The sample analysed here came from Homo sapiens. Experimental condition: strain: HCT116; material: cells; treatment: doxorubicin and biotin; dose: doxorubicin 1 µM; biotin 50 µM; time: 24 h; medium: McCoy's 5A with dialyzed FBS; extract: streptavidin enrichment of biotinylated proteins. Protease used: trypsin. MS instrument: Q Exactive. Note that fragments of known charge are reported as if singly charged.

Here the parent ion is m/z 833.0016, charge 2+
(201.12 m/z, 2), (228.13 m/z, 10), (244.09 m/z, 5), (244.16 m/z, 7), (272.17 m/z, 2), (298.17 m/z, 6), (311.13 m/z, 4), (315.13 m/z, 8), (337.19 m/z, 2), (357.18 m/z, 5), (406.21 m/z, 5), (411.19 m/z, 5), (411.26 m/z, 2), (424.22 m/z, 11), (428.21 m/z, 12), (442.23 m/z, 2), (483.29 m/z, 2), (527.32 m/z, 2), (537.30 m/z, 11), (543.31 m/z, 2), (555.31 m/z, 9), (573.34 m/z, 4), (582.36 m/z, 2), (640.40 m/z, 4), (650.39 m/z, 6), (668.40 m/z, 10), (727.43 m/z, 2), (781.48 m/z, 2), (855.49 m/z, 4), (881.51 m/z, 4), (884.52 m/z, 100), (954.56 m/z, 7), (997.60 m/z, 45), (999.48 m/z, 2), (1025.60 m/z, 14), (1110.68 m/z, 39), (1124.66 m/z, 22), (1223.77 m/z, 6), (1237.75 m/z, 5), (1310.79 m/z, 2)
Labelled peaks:
y2+ +PR	272.17
y5+ +VTT	573.34
y8+ +PTI	884.52
y9+ +L	997.60
y10+ +L	1110.68
y11+ +L	1223.77
y12+ +S	1310.79
b2+ +IS	201.12
b5+ +GPS	442.23
b6+ +L	555.31
b7+ +L	668.40
b8+ +L	781.48
b4-H2O+	337.19
b5-H2O+	424.22
b6-H2O+	537.30
b7-H2O+	650.39
a6+	527.32
a7+	640.40
int PSL	298.17
int PSLL	411.26
Best match: ISGPSLLLPTIVTTPR
Confidence: confident
Elemental formula: C76H133N19O22; Calculated mass: 1663.9873 Da; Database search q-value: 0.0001; Source protein: Cullin-9 (CUL9, Q8IWT3); Protein positions: 342-357; Protein's organism: Homo sapiens; Measured neutral mass: 1663.989 Da; Specificity: one end was not made by the enzyme